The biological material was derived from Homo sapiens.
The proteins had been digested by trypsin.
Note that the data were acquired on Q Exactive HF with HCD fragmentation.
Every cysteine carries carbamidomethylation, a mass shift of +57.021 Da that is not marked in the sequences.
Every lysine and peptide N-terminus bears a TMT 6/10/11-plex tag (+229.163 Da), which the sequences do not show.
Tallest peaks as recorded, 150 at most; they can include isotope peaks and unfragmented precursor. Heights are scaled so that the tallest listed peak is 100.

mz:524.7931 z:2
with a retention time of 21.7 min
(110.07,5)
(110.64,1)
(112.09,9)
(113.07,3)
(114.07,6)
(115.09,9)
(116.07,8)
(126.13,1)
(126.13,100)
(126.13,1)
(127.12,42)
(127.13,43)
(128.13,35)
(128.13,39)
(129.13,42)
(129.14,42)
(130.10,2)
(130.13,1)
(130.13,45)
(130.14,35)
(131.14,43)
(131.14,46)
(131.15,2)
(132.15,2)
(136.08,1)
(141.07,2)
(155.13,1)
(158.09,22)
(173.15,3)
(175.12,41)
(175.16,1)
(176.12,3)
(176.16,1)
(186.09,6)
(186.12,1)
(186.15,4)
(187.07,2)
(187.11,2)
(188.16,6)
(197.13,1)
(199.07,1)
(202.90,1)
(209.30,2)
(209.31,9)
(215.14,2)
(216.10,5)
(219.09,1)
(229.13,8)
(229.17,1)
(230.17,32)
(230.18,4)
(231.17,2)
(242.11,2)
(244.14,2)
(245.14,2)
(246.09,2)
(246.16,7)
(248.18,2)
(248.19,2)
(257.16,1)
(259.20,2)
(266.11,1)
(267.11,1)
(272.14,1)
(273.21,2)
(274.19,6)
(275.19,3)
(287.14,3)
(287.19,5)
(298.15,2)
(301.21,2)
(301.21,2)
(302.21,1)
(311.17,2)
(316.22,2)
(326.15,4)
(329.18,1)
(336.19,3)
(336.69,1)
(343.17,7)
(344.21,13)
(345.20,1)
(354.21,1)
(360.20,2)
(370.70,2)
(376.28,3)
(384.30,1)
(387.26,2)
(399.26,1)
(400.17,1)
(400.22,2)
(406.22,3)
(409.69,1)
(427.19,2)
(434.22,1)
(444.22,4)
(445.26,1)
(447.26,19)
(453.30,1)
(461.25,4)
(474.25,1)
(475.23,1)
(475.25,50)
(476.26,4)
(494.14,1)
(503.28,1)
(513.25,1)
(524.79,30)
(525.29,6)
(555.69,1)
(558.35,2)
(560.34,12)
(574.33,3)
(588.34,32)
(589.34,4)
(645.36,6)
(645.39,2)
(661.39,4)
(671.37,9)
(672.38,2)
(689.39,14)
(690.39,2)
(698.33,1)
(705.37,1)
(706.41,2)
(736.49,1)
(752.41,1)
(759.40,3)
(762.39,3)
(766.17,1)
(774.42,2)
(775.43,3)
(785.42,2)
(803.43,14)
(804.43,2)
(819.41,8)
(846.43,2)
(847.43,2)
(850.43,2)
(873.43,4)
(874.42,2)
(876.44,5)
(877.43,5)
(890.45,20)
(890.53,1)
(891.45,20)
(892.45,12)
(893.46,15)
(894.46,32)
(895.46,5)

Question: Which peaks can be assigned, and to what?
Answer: 126.13 [reporter] | 475.25 [b3] | 131.14 [reporter] | 130.13 [reporter] | 127.13 [reporter] | 131.14 [reporter] | 129.14 [reporter] | 127.12 [reporter] | 129.13 [reporter] | 175.12 [y1] | 128.13 [reporter] | 128.13 [reporter] | 130.14 [reporter] | 230.17 [intact tag] | 588.34 [b4] | 524.79 [precursor²⁺] | 158.09 [y1-NH3] | 447.26 [a3] | 689.39 [b5] | 803.43 [b6] | 344.21 [b2] | 560.34 [a4] | 671.37 [b5-H2O] | 112.09 [immonium R-NH3] | 229.13 [y2-NH3] | 343.17 [y3-NH3] | 246.16 [y2] | 525.29 [precursor²⁺ M+1] | 186.09 [NA internal] | 216.10 [TN internal] | 287.19 [b1] | 589.34 [b4 M+1] | 461.25 [y4] | 661.39 [a5] | 444.22 [y4-NH3] | 476.26 [b3 M+1] | 775.43 [a6] | 287.14 [TNA internal] | 574.33 [y5] | 762.39 [y7] | 176.12 [y1 M+1] | 259.20 [a1] | 316.22 [a2] | 360.20 [y3] | 215.14 [LT internal] | 690.39 [b5 M+1] | 131.15 [reporter] | 132.15 [reporter M+1] | 231.17 [intact tag M+1] | 311.17 [LTN-H2O internal] | 804.43 [b6 M+1] | 672.38 [b5-H2O M+1] | 400.22 [LTNA internal] | 785.42 [b6-H2O] | 130.13 [reporter] | 197.13 [LT-H2O internal] | 329.18 [LTN internal] | 126.13 [reporter] | 705.37 [y6] | 126.13 [reporter]

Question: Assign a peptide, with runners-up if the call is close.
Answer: GGMLTNAR
Est. probability: 0.99